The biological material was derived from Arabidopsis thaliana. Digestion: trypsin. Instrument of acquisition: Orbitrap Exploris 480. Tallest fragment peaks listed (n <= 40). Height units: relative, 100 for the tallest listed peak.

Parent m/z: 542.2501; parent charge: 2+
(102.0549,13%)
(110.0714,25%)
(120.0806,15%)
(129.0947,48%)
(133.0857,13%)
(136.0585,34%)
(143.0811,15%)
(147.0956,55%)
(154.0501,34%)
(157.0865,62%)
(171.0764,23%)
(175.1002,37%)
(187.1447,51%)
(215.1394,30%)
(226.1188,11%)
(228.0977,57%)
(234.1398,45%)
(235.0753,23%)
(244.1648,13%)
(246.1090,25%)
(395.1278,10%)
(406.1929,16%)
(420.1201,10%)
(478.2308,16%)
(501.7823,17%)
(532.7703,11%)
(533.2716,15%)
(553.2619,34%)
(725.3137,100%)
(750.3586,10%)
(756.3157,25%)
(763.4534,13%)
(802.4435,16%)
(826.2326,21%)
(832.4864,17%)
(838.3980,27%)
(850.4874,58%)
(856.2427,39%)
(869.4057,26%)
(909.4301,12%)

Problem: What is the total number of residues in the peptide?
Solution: Peptide length = 11 residues.

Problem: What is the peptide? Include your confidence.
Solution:
1. SSAIGDFGDSK 99%

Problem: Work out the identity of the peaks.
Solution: 120.08 -> Imm-F; 228.10 -> b3-H2O+; 246.11 -> b3+; 406.19 -> y4+; 553.26 -> y5+; 725.31 -> y7+; 838.40 -> y8+; 909.43 -> y9+

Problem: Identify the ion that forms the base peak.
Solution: m/z 725.3137 is y7+: the last 7 residues (GDFGDSK), charge 1+.

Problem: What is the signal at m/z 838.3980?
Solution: m/z 838.3980 corresponds to y8+, i.e. the last 8 residues (IGDFGDSK), charge 1+.